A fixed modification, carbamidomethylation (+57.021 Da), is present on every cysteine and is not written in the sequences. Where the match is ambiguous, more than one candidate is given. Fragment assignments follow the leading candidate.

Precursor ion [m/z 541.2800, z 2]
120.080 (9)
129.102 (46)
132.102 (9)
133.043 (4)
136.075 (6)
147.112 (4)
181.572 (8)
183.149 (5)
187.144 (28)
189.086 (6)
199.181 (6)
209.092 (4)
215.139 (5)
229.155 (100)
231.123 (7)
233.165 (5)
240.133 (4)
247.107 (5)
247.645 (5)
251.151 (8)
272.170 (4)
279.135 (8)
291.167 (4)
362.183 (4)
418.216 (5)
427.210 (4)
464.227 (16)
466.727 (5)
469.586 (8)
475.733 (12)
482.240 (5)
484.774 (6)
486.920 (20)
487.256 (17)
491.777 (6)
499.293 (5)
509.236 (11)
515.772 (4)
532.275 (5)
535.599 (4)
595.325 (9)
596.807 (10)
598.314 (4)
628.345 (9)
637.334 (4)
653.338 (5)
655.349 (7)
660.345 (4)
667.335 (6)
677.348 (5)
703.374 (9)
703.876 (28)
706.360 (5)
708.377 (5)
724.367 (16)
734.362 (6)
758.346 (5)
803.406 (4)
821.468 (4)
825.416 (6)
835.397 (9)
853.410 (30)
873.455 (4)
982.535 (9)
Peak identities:
ion	m/z
y1	132.102
a2	189.086
y2	229.155
b7++	427.210
b4-H2O	464.227
b8-H2O++	466.727
b8++	475.733
b4	482.240
HLEE internal	509.236
precursor-H2O++	532.275
b5	595.325
b6-H2O	706.360
b6	724.367
a7	825.416
b7-H2O	835.397
b7	853.410
Ranking:
#1 DTKHLEEPL (0.99)
Modifications: none
Mass error: +0.3 ppm
Share of listed intensity explained: 39%
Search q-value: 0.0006
From protein: Coronin-1A (CORO1A, P31146)
Position in protein: 251-259
Measured neutral mass: 1080.545 Da
Residues the ladder does not order: D1-H4

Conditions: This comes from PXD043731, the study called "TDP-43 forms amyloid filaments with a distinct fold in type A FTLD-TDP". The sample was obtained from Homo sapiens. Sarkosyl-insoluble, pronase-treated TDP-43 filaments dissolved in HFIP, reduced, alkylated, chymotrypsin-digested, STAGE-tip fractionated; nanoLC C18 (HSS T3) on Orbitrap Eclipse, DDA HCD MS2. Protease used: chymotrypsin. Acquired on Orbitrap Eclipse with HCD.